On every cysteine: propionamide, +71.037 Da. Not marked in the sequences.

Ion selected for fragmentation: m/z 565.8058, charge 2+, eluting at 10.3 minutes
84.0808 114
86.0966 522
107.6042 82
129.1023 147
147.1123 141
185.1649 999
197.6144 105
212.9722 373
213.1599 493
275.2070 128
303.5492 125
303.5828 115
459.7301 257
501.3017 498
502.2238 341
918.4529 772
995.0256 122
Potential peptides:
- IVSNTDPEKK (90%)
Modified residues: none
Chemical formula: C48H83N13O18
Precursor mass error: -0.8 ppm
Cleavages seen: 4 of 9
Organism: Bos taurus
Order taken from the database: I1-V2, S3-D6, P7-E8
Peak labels: 147.1123 = y(1), 275.2070 = y(2), 501.3017 = y(4), 918.4529 = y(8), 459.7301 = y(8) 2+, 213.1599 = b(2), 129.1023 = y(1)-H2O, 185.1649 = a(2), 84.0808 = immonium K-NH3, 86.0966 = immonium L/I

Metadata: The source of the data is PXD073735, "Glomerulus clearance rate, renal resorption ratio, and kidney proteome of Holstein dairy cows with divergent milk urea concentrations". The sample derives from Bos taurus. Conditions of this sample: strain: German Holstein; material: kidney cortex and medulla; medium: total mixed ration, 15% crude protein. Digested with trypsin. Tandem mass spectra were obtained on Q Exactive HF.